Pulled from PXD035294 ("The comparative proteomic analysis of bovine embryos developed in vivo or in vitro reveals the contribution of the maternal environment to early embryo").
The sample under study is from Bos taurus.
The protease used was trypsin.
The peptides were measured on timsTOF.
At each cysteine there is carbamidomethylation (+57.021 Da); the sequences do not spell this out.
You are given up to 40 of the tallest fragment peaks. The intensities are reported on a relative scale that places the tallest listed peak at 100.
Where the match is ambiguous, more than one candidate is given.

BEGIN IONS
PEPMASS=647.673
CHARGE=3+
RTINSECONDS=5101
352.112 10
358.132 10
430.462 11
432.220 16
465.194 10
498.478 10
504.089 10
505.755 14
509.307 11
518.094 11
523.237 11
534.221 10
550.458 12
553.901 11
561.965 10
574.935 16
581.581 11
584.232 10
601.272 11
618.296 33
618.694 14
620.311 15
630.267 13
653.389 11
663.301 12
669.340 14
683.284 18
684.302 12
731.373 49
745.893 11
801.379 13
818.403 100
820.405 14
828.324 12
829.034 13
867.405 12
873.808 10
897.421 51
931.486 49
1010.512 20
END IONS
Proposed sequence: ITIDPENNLISIWNNGK, 0.90
Calculated monoisotopic mass: 1940.0003 Da
Intensity explained: 52%
Bonds covered: 7 of 16
Observed mass: 1939.997 Da
Fragment annotation: 818.403 (y7), 897.421 (b8), 731.373 (y6), 931.486 (y8), 618.296 (y5), 1010.512 (b9), 432.220 (y4), 669.340 (b6), 801.379 (y7-NH3), 601.272 (y5-NH3), 358.132 (int ENN)